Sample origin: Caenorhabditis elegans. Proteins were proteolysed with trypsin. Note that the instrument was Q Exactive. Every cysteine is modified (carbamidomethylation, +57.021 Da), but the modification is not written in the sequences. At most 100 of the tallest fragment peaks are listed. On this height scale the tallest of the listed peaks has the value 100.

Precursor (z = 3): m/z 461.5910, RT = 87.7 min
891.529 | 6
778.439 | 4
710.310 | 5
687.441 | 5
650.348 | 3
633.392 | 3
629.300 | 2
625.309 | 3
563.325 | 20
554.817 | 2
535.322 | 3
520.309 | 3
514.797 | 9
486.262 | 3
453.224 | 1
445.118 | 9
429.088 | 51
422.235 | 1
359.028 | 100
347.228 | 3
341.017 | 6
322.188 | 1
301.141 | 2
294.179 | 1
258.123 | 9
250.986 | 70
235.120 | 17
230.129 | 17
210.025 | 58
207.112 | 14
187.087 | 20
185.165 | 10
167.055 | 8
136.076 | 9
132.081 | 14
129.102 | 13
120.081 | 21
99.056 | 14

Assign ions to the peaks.
422.235 y3, 535.322 y4, 650.348 y5, 778.439 y6, 891.529 y7, 514.797 y8 2+, 563.325 y9 2+, 258.123 b2, 129.102 y1-H2O, 230.129 a2, 120.081 Imm-F

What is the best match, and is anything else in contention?
AWPHLKDIFQK, 0.98

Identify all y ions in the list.
y3, y4, y5, y6, y7, y8 and y9.